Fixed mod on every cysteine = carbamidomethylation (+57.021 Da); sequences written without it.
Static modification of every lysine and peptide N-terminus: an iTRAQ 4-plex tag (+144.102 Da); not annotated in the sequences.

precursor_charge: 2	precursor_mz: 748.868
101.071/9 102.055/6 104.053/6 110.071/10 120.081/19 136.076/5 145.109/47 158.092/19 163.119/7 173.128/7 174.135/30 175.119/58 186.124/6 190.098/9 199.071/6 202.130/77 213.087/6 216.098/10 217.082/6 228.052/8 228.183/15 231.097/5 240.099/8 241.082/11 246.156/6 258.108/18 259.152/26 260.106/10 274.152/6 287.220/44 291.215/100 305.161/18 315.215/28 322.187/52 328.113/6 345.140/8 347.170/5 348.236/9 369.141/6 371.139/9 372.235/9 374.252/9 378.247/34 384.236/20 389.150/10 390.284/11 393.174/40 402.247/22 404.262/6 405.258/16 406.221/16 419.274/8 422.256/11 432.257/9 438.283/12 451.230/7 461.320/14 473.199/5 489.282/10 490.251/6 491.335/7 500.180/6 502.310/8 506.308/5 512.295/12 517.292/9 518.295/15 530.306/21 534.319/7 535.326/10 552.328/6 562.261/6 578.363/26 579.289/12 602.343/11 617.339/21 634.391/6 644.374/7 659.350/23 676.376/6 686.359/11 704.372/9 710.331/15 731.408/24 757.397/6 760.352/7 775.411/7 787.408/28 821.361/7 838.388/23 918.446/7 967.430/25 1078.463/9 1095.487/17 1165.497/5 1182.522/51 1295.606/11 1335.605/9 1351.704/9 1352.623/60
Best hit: GISQEQMQEFR, probability 0.99
Chemical formula: C60[13C]3H101N18[15N]O21S | Intensity explained: 52% | Bonds covered: 10 of 10 | Species: Mus musculus | Residues whose order the peaks leave open: none
What each peak is: y1 at 175.12; y2 at 322.19; y3 at 451.23; y4 at 579.29; y5 at 710.33; y6 at 838.39; y7 at 967.43; y8 at 1095.49; y9 at 1182.52; y10 at 1295.61; b1 at 202.13; b2 at 315.22; b3 at 402.25; b4 at 530.31; b5 at 659.35; b6 at 787.41; b7 at 918.45; y1-NH3 at 158.09; y2-NH3 at 305.16; y4-NH3 at 562.26; y6-NH3 at 821.36; y8-NH3 at 1078.46; y9-NH3 at 1165.50; b3-H2O at 384.24; b4-H2O at 512.30; a1 at 174.14; a2 at 287.22; a3 at 374.25; a4 at 502.31; SQ internal at 216.10; QE-H2O internal at 240.10; QE internal at 258.11; QM internal at 260.11; SQE internal at 345.14; EQM-H2O internal at 371.14; EQM internal at 389.15; SQEQ internal at 473.20; imm Q at 101.07; imm E at 102.06; imm M at 104.05; imm F at 120.08; intact tag at 145.11

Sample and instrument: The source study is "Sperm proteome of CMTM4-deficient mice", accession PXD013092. The analysed material came from Mus musculus. The sample: material: sperm; itraq mix: Cmtm4 knockout and wild type. Protein digestion was performed with trypsin. Spectra were acquired on Q Exactive.